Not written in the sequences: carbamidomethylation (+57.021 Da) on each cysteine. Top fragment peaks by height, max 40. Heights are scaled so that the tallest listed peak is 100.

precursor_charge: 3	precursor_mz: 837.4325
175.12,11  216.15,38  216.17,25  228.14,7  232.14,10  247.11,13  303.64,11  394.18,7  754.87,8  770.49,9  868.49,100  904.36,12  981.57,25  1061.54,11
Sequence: VM[Oxidation]FLQGGASLQFSM[Oxidation]LPLNLAQGR (fairly high)
PTMs: oxidation on M2 and oxidation on M14; Error: -2.6 ppm; Protein match: Phosphoserine aminotransferase (serC, Q8DSV3); Protein positions: 68-90; Organism: Streptococcus mutans; Precursor neutral mass: 2509.276 Da; Order not shown by the fragments: V1-M2, L4-M14, P16-Q21
Peak identities:
  175.12 y_1 +R
  232.14 y_2 +G
  868.49 y_8
  981.57 y_9 +L
  247.11 b_2 +VM[Oxidation]
  394.18 b_3 +F
  228.14 int(LN)

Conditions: The sample derives from Streptococcus mutans serotype C. Experimental condition: material: cytoplasmic membrane; medium: Terleckyj defined medium; genotype: sfp deletion. Protease for the digest: trypsin. Run on Q Exactive HF.